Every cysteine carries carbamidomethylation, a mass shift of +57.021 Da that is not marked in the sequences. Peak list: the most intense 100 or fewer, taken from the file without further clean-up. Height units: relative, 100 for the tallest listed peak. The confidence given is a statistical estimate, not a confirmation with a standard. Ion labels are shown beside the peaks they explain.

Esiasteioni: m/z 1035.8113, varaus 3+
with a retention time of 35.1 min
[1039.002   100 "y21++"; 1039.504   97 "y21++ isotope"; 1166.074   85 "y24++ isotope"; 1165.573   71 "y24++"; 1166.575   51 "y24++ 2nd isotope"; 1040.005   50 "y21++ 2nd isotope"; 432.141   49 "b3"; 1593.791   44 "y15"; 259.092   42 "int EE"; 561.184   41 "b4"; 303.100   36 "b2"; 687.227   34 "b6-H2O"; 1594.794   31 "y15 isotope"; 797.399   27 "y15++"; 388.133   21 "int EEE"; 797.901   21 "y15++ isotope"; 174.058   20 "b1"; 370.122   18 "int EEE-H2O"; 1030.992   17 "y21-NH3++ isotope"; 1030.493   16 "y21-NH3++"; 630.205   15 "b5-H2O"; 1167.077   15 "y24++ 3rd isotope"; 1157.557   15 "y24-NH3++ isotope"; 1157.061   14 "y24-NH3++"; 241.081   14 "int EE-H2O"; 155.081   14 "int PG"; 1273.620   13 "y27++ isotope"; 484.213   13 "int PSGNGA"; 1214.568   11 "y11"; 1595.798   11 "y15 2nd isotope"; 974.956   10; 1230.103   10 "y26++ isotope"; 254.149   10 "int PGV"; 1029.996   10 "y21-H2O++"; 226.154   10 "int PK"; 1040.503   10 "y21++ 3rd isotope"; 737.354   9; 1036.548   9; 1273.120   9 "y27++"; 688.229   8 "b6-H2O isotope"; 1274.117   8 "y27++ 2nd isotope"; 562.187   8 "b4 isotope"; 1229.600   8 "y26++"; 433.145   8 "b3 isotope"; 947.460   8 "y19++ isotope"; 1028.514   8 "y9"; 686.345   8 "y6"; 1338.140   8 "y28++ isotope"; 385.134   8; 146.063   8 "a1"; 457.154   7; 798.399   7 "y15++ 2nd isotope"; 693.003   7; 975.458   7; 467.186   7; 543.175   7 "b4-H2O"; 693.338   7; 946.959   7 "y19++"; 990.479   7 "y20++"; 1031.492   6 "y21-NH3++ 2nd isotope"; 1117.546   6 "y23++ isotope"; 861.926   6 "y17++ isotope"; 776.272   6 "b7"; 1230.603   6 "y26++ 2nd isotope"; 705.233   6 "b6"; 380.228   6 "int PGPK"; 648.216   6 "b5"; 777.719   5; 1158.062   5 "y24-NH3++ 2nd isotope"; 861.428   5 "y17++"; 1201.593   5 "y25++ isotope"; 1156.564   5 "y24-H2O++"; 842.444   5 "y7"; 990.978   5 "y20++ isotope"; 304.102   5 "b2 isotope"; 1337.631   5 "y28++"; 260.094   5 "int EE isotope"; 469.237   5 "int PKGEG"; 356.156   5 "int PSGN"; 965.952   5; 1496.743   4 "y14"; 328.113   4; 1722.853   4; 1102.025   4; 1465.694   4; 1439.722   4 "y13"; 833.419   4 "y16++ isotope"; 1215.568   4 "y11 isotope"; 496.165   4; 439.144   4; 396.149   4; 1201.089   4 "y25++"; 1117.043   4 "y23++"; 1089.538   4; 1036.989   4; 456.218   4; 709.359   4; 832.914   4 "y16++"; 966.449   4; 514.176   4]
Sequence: (ac)-MEEESGAPGVPSGNGAPGPKGEGERPAQNEK
Confidence: secure
Modified residues: acetylation on the N-terminus; Calculated mass: 3104.4105 Da; Precursor mass error: +0.5 ppm; Intensity explained: 91%; Bond coverage: 20 of 30; Protein: Heterogeneous nuclear ribonucleoprotein M (HNRNPM, P52272); Location: 18-48; Precursor neutral mass: 3104.412 Da

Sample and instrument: Sampled organism(s): Homo sapiens. Sample conditions: clinical group: histologically normal; time: fetal; material: liver; extract: basic reversed-phase peptide fractionation; method: basic reversed-phase fractionation, LTQ Orbitrap Elite; fraction: 03. For digestion, trypsin was used. Fragmentation by HCD.